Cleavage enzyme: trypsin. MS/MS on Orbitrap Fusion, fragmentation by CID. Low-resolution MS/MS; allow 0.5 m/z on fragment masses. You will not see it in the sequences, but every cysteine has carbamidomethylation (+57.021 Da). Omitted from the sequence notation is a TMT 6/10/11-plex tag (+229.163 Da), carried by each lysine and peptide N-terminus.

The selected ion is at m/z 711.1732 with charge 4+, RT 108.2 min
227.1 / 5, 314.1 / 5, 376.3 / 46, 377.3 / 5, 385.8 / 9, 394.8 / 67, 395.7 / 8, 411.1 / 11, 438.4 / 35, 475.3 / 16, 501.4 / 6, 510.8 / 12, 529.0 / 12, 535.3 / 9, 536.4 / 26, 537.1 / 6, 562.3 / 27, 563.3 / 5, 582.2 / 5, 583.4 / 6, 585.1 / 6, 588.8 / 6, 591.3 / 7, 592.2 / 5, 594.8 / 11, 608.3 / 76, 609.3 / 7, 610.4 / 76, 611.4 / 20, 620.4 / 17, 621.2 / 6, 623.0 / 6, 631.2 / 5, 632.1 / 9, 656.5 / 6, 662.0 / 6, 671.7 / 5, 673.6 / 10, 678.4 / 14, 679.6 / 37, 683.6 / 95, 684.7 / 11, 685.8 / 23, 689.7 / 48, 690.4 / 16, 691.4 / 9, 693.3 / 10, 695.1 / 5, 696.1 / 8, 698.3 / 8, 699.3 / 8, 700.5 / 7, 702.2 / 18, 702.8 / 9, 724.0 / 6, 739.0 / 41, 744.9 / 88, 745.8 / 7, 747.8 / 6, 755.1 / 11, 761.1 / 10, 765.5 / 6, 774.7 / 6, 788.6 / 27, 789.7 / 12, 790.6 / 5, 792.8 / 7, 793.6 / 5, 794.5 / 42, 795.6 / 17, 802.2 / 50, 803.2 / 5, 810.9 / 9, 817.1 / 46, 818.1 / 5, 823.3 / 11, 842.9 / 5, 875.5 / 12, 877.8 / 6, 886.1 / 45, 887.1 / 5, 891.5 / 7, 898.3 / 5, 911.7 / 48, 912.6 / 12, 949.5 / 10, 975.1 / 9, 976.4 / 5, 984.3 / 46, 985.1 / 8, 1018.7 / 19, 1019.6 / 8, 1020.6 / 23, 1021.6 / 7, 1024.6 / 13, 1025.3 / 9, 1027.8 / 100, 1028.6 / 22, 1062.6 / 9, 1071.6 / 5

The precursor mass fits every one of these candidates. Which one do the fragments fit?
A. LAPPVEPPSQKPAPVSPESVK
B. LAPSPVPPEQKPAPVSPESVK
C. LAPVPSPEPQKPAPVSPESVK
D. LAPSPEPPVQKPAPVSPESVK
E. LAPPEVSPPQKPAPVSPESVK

C, i.e. LAPVPSPEPQKPAPVSPESVK. Matched b and y ions per candidate: 17 for A, 21 for B, 25 for C, 20 for D and 20 for E.

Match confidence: 0.99
Fragment matches: 376.3 [y1+], 475.3 [y2+], 562.3 [y3+], 691.4 [y4+], 788.6 [y5+], 394.8 [y5++], 875.5 [y6+], 438.4 [y6++], 1071.6 [y8+], 536.4 [y8++], 620.4 [y10++], 911.7 [y13++], 608.3 [y13+++], 1024.6 [y15++], 683.6 [y15+++], 744.9 [y17+++], 610.4 [b4+], 794.5 [b6+], 891.5 [b7+], 1020.6 [b8+], 802.2 [b11++], 886.1 [b13++], 984.3 [b15++], 1027.8 [b16++], 975.1 [b15-H2O++], 1018.7 [b16-H2O++], 377.3 [y1+ M+1], 563.3 [y3+ M+1], 611.4 [b4+ M+1], 789.7 [y5+ M+1], 795.6 [b6+ M+1], 1021.6 [b8+ M+1]